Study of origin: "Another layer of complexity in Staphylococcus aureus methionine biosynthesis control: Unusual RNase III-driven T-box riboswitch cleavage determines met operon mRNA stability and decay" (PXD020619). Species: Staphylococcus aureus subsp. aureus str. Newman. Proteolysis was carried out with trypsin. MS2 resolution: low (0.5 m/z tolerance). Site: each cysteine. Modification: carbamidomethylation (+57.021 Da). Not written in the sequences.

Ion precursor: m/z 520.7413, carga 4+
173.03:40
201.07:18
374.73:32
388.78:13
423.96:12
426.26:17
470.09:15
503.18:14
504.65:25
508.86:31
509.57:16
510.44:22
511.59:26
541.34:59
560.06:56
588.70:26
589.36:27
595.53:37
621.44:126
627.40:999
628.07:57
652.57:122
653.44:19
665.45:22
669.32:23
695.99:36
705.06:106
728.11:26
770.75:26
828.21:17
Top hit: SIDSHWTDHIDTMDQLR[Label:13C(6)15N(4)]
Confidence: 0.99
Calculated mass: 2078.9355 Da; Share of listed intensity explained: 70%; Bonds covered: 5 of 16; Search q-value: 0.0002; Observed mass: 2078.936 Da; Stretches of unproven order: S1-I2, D3-S4, H5-T7, D8-T12, D14-R17
Peaks accounted for: a2+ 173.03; b2+ 201.07; y4+ 541.34; y13+++ 560.06; y15-H2O+++ 621.44; y10++ 627.40; b12-H2O++ 695.99; b12++ 705.06